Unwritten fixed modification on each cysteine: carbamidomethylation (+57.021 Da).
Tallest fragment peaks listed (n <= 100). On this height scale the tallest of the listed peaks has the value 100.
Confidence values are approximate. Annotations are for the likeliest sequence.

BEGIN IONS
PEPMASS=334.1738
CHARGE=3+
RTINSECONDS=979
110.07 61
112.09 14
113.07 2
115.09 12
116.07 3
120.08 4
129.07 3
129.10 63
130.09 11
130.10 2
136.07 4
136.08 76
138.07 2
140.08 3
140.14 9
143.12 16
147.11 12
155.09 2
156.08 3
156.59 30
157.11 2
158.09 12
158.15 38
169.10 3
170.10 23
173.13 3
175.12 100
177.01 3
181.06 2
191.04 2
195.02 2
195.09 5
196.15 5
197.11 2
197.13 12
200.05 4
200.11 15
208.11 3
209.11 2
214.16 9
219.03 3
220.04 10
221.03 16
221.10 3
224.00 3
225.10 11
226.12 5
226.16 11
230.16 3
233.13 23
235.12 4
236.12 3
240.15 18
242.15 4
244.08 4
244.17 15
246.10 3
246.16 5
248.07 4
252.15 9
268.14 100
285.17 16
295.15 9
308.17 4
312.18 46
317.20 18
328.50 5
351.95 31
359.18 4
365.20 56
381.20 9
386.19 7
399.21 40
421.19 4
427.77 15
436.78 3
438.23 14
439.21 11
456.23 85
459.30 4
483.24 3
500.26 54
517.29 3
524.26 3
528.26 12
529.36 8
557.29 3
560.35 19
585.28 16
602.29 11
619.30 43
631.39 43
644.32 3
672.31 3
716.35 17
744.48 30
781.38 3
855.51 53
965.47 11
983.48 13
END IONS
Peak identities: 175.12 = y1, 312.18 = y2, 156.59 = y2^2, 399.21 = y3, 200.11 = y3^2, 456.23 = y4, 619.30 = y5, 716.35 = y6, 285.17 = b2, 157.11 = y1-18, 158.09 = y1-17, 295.15 = y2-17, 381.20 = y3-18, 438.23 = y4-18, 439.21 = y4-17, 268.14 = b2-17, 365.20 = b3-17, 528.26 = b4-17, 585.28 = b5-17, 672.31 = b6-17, 328.50 = parent-17^3, 197.11 = internal SH-28, 225.10 = internal SH, 110.07 = imm. H, 112.09 = imm. R-17, 136.08 = imm. Y
Call: QRPYGSHR
P(correct): 0.99
Could also be: none
Formula: C42H65N17O12
Monoisotopic mass: 999.4999 Da
Precursor error: -0.3 ppm
Explained intensity: 51%
Cleavages seen: 6 of 7
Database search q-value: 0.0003
Organism: Mus musculus
Residues whose order the peaks leave open: Q1-R2

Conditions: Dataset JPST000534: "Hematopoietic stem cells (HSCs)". The sample originates from Mus musculus. Experimental condition: material: hematopoietic stem cells. The peptides result from digestion with trypsin. Instrument | Orbitrap Fusion Lumos.